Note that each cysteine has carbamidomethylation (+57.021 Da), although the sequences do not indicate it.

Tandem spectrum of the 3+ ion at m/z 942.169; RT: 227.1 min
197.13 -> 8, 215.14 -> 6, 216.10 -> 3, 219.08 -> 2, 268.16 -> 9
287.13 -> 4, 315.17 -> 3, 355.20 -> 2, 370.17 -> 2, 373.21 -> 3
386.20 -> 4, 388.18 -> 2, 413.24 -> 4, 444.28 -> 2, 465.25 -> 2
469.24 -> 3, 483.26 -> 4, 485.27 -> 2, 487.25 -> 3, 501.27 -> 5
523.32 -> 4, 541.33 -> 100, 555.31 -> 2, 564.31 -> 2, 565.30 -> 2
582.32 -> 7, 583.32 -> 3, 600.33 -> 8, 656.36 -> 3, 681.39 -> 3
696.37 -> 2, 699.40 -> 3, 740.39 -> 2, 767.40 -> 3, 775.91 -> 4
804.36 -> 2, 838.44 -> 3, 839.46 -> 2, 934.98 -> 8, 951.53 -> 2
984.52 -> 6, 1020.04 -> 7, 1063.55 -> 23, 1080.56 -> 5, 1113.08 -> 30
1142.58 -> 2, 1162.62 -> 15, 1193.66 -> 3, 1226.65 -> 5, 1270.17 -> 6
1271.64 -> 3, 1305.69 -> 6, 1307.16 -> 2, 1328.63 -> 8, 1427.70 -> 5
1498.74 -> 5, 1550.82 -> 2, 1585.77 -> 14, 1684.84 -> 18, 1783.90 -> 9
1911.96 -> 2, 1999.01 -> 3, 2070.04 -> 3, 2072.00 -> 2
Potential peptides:
1. LTASQVVSAVGEVLAERDTEIDPPLSK (90%)
PTMs: none; Chemical formula: C122H206N32O44; Theoretical neutral mass: 2823.4866 Da; Backbone bonds with an ion: 12 of 26; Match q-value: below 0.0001; Neutral mass: 2823.485 Da
Ion assignments:
- 197.13: b2-H2O
- 215.14: b2
- 216.10: internal SQ
- 268.16: b3-H2O
- 287.13: internal ASQ
- 315.17: internal SQV
- 355.20: b4-H2O
- 373.21: b4
- 386.20: internal ASQV
- 388.18: internal TASQ
- 413.24: internal EVLA
- 444.28: y4
- 483.26: b5-H2O
- 501.27: b5
- 523.32: y5-H2O
- 541.33: y5
- 582.32: b6-H2O
- 600.33: b6
- 656.36: y6
- 681.39: b7-H2O
- 699.40: b7
- 839.46: b9-H2O
- 934.98: y17++
- 984.52: y18++
- 1020.04: y19++
- 1063.55: y20++
- 1113.08: y21++
- 1142.58: b22++
- 1162.62: y22++
- 1226.65: y23++
- 1270.17: y24++
- 1305.69: y25++

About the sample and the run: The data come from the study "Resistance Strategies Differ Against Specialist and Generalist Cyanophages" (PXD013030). Conditions of this sample: organism: Synechococcus; treatment: cyanophage infection. The proteins underwent trypsin digestion. Acquired on Q Exactive with HCD.